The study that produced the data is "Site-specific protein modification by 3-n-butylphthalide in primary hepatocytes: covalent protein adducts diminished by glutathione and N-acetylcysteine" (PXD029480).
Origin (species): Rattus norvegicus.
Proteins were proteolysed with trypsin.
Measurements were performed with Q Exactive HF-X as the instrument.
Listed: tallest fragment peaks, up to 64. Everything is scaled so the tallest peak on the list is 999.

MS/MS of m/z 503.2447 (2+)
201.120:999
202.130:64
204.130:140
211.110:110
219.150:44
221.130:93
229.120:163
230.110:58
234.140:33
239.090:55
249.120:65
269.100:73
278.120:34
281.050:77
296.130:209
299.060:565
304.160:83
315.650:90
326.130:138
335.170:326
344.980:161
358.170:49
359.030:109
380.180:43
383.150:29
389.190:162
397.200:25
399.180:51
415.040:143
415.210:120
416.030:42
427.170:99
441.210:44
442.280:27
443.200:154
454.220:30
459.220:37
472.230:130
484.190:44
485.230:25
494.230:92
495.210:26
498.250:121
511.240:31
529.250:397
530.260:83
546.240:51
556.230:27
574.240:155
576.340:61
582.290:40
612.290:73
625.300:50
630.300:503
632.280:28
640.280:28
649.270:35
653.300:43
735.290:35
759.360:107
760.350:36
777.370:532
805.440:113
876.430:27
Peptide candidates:
#1 EVFTGHMGK - high
Modified residues: none; Molecular formula: C44H68N12O13S; Calculated monoisotopic mass: 1004.4750 Da; Precursor error: -0.1 ppm; Share of listed intensity explained: 58%; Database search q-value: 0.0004; Order not shown by the fragments: G8-K9
Assigned peaks: 201.120 a2 | 204.130 y2 | 211.110 b2-H2O | 229.120 b2 | 249.120 internal FT | 315.650 y6²⁺ | 335.170 y3 | 358.170 b3-H2O | 380.180 y7-H2O²⁺ | 389.190 y7²⁺ | 427.170 internal TGHM | 443.200 internal FTGH | 454.220 y4-H2O | 459.220 b4-H2O | 472.230 y4 | 494.230 prec-H2O²⁺ | 529.250 y5 | 612.290 y6-H2O | 630.300 y6 | 653.300 b6-H2O | 759.360 y7-H2O | 760.350 y7-NH3 | 777.370 y7 | 876.430 y8